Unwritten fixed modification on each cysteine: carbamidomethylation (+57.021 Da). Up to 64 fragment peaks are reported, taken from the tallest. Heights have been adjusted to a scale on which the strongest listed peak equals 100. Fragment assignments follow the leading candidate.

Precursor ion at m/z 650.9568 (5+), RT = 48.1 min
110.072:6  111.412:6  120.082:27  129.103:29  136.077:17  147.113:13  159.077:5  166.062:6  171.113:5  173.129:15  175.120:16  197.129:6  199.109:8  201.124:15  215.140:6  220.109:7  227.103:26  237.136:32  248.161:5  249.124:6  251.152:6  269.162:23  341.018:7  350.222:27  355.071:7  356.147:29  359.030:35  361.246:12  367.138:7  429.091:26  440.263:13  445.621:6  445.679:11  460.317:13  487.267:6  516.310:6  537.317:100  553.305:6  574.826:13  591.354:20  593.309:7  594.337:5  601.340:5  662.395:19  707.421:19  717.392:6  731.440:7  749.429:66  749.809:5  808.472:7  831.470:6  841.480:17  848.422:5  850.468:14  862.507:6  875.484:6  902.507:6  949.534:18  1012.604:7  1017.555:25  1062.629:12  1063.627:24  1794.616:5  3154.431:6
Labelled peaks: 749.429 (y7), 129.103 (y1-H2O), 356.147 (internal PEE), 120.082 (imm(F)), 1017.555 (b19^2), 591.354 (y5), 662.395 (y6), 136.077 (imm(Y)), 147.113 (y1), 460.317 (y4), 361.246 (y3), 731.440 (b6), 862.507 (y8), 487.267 (y9-H2O^2), 601.340 (b5-NH3), 171.113 (b3-NH3^2), 248.161 (y2)
Assignment: KTKPYIQVDIGGGQTKTFAPEEISAMVLTK, 0.90
Theoretical neutral mass: 3249.7319 Da | Explained intensity: 33% | Bond coverage: 10 of 29 | Taxon: Homo sapiens | Precursor neutral mass: 3249.748 Da

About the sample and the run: organism=Homo sapiens. The protease used was trypsin. Fragmentation method: HCD.